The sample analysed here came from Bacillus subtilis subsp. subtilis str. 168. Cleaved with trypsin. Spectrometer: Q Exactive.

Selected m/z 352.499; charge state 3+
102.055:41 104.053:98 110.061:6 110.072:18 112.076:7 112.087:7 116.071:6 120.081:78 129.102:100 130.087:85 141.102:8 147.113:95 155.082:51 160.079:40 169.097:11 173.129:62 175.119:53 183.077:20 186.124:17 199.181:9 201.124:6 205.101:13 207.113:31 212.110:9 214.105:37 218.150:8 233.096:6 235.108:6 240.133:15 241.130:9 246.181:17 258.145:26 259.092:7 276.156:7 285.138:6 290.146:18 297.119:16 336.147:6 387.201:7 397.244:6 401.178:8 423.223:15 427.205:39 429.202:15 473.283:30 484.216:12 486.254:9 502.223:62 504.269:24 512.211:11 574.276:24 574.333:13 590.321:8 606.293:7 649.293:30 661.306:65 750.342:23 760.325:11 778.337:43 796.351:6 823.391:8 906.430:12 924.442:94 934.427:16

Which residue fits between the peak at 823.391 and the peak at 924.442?
gap=101.051; residue=threonine (T); residue mass=101.048

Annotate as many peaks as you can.
102.06: E immonium
104.05: M immonium
112.09: R-NH3 immonium
120.08: F immonium
129.10: y1-H2O
130.09: y1-NH3
147.11: y1
205.10: a2
233.10: b2
258.15: y2-H2O
276.16: y2
387.20: TRE internal
401.18: RED internal
423.22: y3
502.22: TRED internal
823.39: y6
906.43: y7-H2O
924.44: y7

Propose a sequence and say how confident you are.
1. MTREDFEK: confident